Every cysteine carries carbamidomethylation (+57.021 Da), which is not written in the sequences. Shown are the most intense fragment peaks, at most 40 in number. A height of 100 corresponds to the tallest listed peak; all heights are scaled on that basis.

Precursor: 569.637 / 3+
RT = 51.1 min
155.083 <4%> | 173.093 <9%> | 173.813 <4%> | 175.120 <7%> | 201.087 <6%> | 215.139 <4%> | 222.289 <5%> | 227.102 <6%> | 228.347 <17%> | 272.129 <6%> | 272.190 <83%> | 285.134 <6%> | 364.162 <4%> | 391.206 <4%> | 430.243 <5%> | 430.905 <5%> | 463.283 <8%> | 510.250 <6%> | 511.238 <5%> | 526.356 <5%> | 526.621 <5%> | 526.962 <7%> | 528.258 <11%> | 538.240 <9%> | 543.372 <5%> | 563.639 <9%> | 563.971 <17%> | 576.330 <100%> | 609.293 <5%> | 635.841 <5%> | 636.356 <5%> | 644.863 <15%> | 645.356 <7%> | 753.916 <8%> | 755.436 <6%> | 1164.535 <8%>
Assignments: 576.330 y10++ | 272.190 y4++ | 563.971 precursor-NH3+++ | 644.863 y11++ | 563.639 precursor-H2O+++ | 173.093 a2 | 538.240 b5-H2O | 753.916 y13++ | 1164.535 b11 | 463.283 y8++ | 175.120 y1 | 272.129 b3 | 285.134 internal-FH | 201.087 b2 | 227.102 internal-PE | 526.621 y14+++ | 543.372 y4 | 636.356 y11-NH3++ | 609.293 internal-PEVAPD | 526.356 y4-NH3 | 364.162 internal-HPE
Suggested sequence: EAAFHPEVAPDVRLR - 0.99
Modified residues: none
Formula: C76H119N23O22
Monoisotopic mass: 1705.8900 Da
Bonds covered: 8 of 14
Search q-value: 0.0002
From protein: Talin-1 (Tln1, P26039)
Taxon: Mus musculus
Neutral mass: 1705.889 Da

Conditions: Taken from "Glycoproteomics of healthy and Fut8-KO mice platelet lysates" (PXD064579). Sample organism: Mus musculus. Recorded for this sample: material: platelet lysate; extract: HILIC glycopeptide enrichment of tryptic peptides. The proteins were cleaved with trypsin. MS instrument: Orbitrap Exploris 480 | fragmentation: HCD.